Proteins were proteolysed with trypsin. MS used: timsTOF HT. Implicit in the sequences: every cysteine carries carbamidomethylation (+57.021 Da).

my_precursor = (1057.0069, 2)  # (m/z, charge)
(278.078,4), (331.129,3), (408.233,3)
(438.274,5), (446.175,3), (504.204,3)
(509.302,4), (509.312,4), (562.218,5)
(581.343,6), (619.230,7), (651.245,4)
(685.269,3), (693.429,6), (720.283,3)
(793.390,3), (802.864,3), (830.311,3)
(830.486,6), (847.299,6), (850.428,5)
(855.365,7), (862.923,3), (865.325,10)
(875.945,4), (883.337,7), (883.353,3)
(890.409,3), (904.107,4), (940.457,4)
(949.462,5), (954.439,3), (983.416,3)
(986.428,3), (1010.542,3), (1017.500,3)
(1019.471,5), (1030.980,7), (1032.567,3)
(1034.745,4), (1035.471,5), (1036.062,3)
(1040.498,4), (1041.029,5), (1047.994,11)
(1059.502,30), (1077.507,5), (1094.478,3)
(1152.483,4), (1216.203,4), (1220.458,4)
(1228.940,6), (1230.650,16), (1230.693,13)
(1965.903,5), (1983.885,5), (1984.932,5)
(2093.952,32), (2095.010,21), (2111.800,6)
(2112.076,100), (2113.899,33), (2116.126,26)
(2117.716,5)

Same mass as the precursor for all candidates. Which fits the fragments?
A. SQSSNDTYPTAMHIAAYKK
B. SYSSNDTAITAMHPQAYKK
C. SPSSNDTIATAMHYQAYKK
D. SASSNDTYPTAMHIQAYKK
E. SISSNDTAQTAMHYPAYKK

A

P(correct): 99%
Peak annotations:
438.274,y3
504.204,b5
509.312,y4
619.230,b6
693.429,y6
720.283,b7
802.864,b15^2
830.486,y7
865.325,b8-18
883.337,b8
940.457,y17-18^2
949.462,y17^2
1032.567,y9
1047.994,precursor-18^2
1152.483,b11
1230.650,y11